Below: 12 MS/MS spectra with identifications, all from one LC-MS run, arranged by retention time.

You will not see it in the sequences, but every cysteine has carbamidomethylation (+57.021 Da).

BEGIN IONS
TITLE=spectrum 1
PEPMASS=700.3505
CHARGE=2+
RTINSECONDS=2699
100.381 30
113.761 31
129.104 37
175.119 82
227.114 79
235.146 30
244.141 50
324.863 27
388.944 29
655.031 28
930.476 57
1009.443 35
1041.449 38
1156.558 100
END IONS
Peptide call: SRPEGDEAQAIAR (0.90)
Theoretical neutral mass: 1398.6852 Da
Protein's organism: Bordetella bronchiseptica
What each peak is:
1156.558	y11
175.119	y1
227.114	b2-NH3
244.141	b2
1041.449	b10

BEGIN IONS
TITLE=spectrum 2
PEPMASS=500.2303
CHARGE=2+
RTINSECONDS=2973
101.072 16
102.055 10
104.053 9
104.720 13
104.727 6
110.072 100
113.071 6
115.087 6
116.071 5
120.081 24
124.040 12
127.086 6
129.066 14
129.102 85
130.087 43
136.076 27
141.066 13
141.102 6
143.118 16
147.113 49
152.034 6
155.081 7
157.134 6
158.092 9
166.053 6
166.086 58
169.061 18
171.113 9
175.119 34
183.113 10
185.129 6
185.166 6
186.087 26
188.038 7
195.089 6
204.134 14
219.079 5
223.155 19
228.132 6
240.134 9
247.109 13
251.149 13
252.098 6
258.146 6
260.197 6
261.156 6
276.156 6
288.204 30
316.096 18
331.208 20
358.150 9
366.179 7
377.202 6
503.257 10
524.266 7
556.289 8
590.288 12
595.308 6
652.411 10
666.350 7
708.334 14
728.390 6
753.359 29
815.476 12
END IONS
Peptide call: EGM(ox)AAFTEK (0.90)
Theoretical neutral mass: 998.4379 Da
Protein's organism: Bordetella bronchiseptica
What each peak is:
129.102	y1-H2O
147.113	y1
130.087	y1-NH3
120.081	F immonium
169.061	b2-H2O
316.096	b3-H2O
102.055	a1
104.053	M immonium
524.266	y4
666.350	y6
377.202	y3
595.308	y5
276.156	y2
258.146	y2-H2O

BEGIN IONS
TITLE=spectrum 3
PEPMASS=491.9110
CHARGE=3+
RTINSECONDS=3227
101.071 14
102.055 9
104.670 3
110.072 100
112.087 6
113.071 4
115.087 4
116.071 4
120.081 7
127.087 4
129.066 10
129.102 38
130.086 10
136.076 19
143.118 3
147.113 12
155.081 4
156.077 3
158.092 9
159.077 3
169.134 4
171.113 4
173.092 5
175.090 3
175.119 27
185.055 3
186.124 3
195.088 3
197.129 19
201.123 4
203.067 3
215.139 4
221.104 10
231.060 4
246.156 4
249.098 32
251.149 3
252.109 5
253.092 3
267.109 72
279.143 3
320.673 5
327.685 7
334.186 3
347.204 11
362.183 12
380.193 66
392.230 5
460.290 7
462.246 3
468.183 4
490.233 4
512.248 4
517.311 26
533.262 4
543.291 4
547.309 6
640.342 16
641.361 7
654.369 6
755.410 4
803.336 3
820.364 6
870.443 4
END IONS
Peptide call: (pyro)-QIQHNTDHGITAR (0.98)
Theoretical neutral mass: 1472.7120 Da
Protein's organism: Bordetella bronchiseptica
What each peak is:
110.072	H immonium
175.119	y1
517.311	y5
197.129	a2
101.071	Q immonium
347.204	y3
158.092	y1-NH3
460.290	y4
327.685	y6++
654.369	y6
820.364	b7
112.087	R-NH3 immonium
468.183	internal HNTD
490.233	b4
246.156	y2
870.443	y8
462.246	a4
803.336	b7-NH3

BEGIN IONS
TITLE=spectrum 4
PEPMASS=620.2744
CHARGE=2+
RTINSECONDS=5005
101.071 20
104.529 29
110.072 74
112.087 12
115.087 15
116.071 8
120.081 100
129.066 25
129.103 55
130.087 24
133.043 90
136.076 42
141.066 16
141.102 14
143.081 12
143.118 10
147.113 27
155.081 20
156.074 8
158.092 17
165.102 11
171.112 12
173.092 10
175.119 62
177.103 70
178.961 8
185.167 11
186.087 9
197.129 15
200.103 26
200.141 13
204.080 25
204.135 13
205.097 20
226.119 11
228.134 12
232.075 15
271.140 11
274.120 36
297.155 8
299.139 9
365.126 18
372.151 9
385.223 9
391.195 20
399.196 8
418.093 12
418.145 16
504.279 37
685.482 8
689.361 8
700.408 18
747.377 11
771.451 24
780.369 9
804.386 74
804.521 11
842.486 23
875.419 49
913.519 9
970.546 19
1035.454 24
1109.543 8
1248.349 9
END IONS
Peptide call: GFCAGQDLSER (0.99)
Theoretical neutral mass: 1238.5350 Da
Protein's organism: Bordetella bronchiseptica
What each peak is:
120.081	F immonium
133.043	C(cam) immonium
804.386	y7
177.103	a2
175.119	y1
875.419	y8
504.279	y4
1035.454	y9
391.195	y3
205.097	b2
101.071	Q immonium
365.126	b3
158.092	y1-NH3
112.087	R-NH3 immonium
372.151	internal AGQD

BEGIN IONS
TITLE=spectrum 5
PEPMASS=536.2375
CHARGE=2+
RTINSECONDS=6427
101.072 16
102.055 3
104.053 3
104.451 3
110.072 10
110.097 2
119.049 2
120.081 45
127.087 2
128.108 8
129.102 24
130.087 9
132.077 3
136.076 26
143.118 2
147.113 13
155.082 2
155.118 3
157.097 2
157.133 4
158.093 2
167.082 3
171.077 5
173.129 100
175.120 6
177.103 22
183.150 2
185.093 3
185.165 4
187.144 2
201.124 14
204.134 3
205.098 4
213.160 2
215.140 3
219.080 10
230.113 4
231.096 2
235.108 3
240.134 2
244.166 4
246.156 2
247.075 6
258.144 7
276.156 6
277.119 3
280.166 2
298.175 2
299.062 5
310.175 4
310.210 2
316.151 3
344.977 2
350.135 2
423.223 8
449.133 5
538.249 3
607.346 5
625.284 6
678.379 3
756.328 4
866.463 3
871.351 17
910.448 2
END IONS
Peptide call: TVDMSDFEK (0.99)
Theoretical neutral mass: 1070.4590 Da
Protein's organism: Bordetella bronchiseptica
What each peak is:
173.129	a2
120.081	F immonium
129.102	y1-H2O
871.351	y7
201.124	b2
147.113	y1
219.080	internal MS
130.087	y1-NH3
423.223	y3
258.144	y2-H2O
247.075	internal DM
625.284	y5
276.156	y2
449.133	internal DMSD
756.328	y6
316.151	b3
277.119	internal FE
102.055	E immonium
538.249	y4
104.053	M immonium
350.135	internal SDF

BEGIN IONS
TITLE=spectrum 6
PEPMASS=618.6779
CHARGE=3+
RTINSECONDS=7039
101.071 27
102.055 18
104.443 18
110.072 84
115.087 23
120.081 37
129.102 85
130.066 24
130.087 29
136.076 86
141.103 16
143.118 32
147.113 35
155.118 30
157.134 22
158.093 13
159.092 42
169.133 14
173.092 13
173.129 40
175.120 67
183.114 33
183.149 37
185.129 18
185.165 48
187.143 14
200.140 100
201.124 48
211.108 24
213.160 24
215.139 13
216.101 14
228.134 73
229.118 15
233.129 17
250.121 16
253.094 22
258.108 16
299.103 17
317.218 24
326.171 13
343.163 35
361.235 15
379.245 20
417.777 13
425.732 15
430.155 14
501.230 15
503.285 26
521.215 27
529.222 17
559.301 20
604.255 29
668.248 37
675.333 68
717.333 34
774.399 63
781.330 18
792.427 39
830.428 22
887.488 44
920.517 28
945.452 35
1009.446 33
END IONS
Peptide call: HKIPYGATVLVGDGEAVK (0.90)
Theoretical neutral mass: 1853.0047 Da
Protein's organism: Bordetella bronchiseptica
What each peak is:
136.076	Y immonium
129.102	y1-H2O
110.072	H immonium
675.333	y7
774.399	y8
887.488	y9
147.113	y1
130.087	y1-NH3
503.285	y5
317.218	y3
379.245	b3
102.055	E immonium
258.108	internal GEA
425.732	b8-H2O++
361.235	b3-H2O
Probably mixed in: NLDLIM(ox)GCER (2+), giving y1 175.120, b2 228.134, b3 343.163, y4 521.215, y5 668.248, y6 781.330, y8 1009.446

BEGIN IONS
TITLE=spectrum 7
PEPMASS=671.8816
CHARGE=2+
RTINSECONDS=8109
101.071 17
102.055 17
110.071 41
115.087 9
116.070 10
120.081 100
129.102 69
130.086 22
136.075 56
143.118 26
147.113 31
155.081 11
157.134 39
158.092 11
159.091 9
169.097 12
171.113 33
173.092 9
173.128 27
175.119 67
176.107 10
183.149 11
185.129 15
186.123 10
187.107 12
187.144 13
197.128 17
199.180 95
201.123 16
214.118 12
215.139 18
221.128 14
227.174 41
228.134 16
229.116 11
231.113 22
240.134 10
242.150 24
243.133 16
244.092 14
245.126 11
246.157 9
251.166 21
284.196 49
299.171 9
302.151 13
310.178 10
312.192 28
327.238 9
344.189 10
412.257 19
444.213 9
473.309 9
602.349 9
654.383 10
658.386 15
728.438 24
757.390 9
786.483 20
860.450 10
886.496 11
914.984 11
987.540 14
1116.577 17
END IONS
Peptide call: SLNEIKEVLAAR (0.90)
Theoretical neutral mass: 1341.7616 Da
Protein's organism: Bordetella bronchiseptica
What each peak is:
175.119	y1
173.128	a2
786.483	y7
102.055	E immonium
201.123	b2
658.386	y6
158.092	y1-NH3
246.157	y2
444.213	b4

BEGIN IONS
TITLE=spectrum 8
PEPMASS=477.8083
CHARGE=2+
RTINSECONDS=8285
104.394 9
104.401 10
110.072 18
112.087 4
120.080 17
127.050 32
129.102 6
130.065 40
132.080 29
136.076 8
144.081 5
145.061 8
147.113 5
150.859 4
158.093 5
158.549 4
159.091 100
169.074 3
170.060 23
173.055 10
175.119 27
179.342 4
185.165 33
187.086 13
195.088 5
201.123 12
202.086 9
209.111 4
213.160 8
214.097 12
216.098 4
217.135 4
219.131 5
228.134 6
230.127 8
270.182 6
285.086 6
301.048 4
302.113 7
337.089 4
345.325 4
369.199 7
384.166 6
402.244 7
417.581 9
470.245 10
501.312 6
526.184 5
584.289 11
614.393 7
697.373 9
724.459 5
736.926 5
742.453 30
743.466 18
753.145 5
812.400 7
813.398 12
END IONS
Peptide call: LVGALVGGLR (0.99)
Theoretical neutral mass: 953.6022 Da
Protein's organism: Bordetella bronchiseptica
What each peak is:
185.165	a2
742.453	y8
175.119	y1
213.160	b2
402.244	y4
614.393	y6
501.312	y5
270.182	b3
158.093	y1-NH3
112.087	R-NH3 immonium
Probably mixed in: GDAWWDLNTGHR (3+), giving b2 173.055, y3 369.199, y4 470.245, y5 584.289, y6 697.373, y7 812.400

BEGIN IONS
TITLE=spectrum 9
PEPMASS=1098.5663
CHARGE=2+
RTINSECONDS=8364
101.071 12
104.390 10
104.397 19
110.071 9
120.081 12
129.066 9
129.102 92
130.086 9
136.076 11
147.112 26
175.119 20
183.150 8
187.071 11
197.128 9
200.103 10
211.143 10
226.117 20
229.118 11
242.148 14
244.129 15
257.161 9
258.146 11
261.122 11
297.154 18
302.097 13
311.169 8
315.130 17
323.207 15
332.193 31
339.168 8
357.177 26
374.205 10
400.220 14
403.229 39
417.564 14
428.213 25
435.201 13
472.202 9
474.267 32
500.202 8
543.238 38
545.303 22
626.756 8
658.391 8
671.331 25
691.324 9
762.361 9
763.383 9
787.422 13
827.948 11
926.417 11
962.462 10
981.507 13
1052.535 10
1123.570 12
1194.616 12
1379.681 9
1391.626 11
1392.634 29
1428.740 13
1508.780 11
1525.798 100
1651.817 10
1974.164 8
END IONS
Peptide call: AGLDADKPPKTWEELAAAGQK (0.99)
Theoretical neutral mass: 2195.1222 Da
Protein's organism: Bordetella bronchiseptica
What each peak is:
1525.798	y14
129.102	y1-H2O
403.229	y4
543.238	b6
474.267	y5
332.193	y3
357.177	b4
147.112	y1
671.331	b7
428.213	b5
545.303	y6
323.207	internal KPP
244.129	internal DK
242.148	b3
400.220	a5
787.422	y8
302.097	internal DAD
1428.740	y13
101.071	a2
229.118	internal LD
258.146	y2-NH3
187.071	internal DA
1508.780	y14-NH3
200.103	internal AAG
1651.817	b15
129.066	b2
257.161	y2-H2O
130.086	y1-NH3
658.391	y7
339.168	b4-H2O

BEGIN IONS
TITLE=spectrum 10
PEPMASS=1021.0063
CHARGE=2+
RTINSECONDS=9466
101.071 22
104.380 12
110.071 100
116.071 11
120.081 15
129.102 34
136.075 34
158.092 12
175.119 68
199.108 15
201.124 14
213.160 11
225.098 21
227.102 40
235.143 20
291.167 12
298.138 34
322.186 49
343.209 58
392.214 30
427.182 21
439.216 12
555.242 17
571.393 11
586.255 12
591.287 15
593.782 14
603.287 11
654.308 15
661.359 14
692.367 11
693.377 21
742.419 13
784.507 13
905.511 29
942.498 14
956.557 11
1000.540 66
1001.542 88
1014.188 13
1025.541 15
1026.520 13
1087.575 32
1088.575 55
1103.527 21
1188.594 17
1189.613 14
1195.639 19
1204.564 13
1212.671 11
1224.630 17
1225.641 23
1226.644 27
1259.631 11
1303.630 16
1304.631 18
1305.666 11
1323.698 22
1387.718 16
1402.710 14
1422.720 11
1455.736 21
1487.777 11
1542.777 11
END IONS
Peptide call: GAPEAEVQAVM(ox)AESQALPAR (0.90)
Theoretical neutral mass: 2039.9946 Da
Protein's organism: Bordetella bronchiseptica
What each peak is:
175.119	y1
343.209	y3
101.071	a2
1323.698	y13-CH4SO
1195.639	y12-CH4SO
555.242	b6
1188.594	y11
1387.718	y13
1025.541	y10-CH4SO
654.308	b7
942.498	y9
742.419	y7
158.092	y1-NH3
1259.631	y12

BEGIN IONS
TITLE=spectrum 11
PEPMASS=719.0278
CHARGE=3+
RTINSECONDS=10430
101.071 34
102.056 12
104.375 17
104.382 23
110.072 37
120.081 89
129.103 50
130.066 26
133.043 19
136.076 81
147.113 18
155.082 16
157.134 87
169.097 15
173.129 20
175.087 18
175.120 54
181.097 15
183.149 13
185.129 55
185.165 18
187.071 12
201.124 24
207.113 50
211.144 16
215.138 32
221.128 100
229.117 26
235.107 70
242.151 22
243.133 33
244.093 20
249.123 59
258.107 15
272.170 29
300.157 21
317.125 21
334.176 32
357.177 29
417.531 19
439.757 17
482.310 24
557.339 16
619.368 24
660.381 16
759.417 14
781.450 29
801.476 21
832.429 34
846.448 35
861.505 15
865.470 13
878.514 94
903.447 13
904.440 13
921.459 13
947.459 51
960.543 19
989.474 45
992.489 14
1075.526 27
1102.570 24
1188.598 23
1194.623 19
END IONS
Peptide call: AIIDAYCGPDTIVM(ox)HPLPR (0.90)
Theoretical neutral mass: 2154.0602 Da
Protein's organism: Bordetella bronchiseptica
What each peak is:
157.134	a2
136.076	Y immonium
185.129	b2
175.120	y1
110.072	H immonium
272.170	y2
482.310	y4
619.368	y5
801.476	y7-CH4SO
300.157	internal IDA
1194.623	y10
133.043	C(cam) immonium
865.470	y7

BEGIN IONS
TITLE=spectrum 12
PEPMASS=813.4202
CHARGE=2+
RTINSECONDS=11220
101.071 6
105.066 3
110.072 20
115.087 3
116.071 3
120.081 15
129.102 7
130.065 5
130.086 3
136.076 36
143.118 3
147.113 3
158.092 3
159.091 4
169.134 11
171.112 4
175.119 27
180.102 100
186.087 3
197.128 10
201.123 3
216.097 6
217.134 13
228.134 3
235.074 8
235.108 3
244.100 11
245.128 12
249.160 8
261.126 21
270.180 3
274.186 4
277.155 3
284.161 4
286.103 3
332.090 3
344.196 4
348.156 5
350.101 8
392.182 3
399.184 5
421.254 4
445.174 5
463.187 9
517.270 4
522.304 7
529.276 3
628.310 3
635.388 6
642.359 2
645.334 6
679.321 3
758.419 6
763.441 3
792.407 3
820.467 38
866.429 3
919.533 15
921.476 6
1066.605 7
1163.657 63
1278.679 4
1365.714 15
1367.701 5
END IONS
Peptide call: LM(ox)SDPFVGQLTFVR (0.99)
Theoretical neutral mass: 1624.8283 Da
Protein's organism: Bordetella bronchiseptica
What each peak is:
1163.657	y10
820.467	y7
175.119	y1
261.126	b2
1365.714	y12
919.533	y8
120.081	F immonium
217.134	internal PF-CO
245.128	internal PF
197.128	b2-CH4SO
463.187	b4
235.074	internal M(ox)S
350.101	internal M(ox)SD
522.304	y4
1066.605	y9
101.071	Q immonium
635.388	y5
399.184	b4-CH4SO
348.156	b3
445.174	b4-H2O
274.186	y2
421.254	y3
344.196	internal PFV
1278.679	y11
284.161	b3-CH4SO
158.092	y1-NH3
186.087	internal GQ
332.090	internal M(ox)SD-H2O
763.441	y6
529.276	internal PFVGQ
642.359	internal PFVGQL

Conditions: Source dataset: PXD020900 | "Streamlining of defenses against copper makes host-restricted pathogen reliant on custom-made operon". Taxonomy: Bordetella bronchiseptica. Conditions of this sample: material: cells; medium: Stainer-Scholte medium. Digestion of the proteins employed trypsin. What were the spectra measured on? Q Exactive.